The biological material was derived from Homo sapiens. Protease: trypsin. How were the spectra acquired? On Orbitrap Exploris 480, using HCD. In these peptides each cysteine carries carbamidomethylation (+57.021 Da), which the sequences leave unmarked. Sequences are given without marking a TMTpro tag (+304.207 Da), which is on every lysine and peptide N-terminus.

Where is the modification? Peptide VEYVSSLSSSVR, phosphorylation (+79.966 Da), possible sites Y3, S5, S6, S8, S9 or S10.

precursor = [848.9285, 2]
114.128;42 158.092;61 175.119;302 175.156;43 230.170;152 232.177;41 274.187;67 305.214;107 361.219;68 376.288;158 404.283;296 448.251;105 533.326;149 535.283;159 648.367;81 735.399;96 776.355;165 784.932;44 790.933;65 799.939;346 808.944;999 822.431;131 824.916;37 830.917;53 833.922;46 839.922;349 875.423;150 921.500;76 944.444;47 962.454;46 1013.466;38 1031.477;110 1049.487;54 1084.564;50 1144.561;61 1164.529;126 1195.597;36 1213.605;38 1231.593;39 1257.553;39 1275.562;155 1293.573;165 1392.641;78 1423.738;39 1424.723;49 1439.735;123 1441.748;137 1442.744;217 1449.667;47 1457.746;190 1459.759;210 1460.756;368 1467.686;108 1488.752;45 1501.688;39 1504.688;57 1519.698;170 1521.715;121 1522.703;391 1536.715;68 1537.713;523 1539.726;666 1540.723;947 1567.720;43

Modification site Y3, peptide VEY[Phospho]VSSLSSSVR. Putting the modification on Y3 matches b3 at 776.355, y8 at 822.431 and b4 at 875.423; putting it on S5 does not. The signal assigned to b3 at 776.355, y8 at 822.431 and b4 at 875.423 is compatible with Y3 and not with S6. It is Y3, and not S8, that fits y5 at 535.283, b3 at 776.355 and b4 at 875.423.

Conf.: very strong
Peak labels: {"y1-NH3": 158.092, "y1": 175.119, "y2": 274.187, "intact tag": 305.214, "y3": 361.219, "a1": 376.288, "b1": 404.283, "y4": 448.251, "b2": 533.326, "y5": 535.283, "y6": 648.367, "y7": 735.399, "b3": 776.355, "prec-H3PO4^2": 799.939, "y8": 822.431, "prec-H2O^2": 839.922, "b4": 875.423, "y9": 921.500, "b5-H2O": 944.444, "b5": 962.454, "b6-H2O": 1031.477, "b6": 1049.487, "b7-H2O": 1144.561, "y10": 1164.529, "b8-H2O": 1231.593, "y11-H2O": 1275.562, "y11": 1293.573}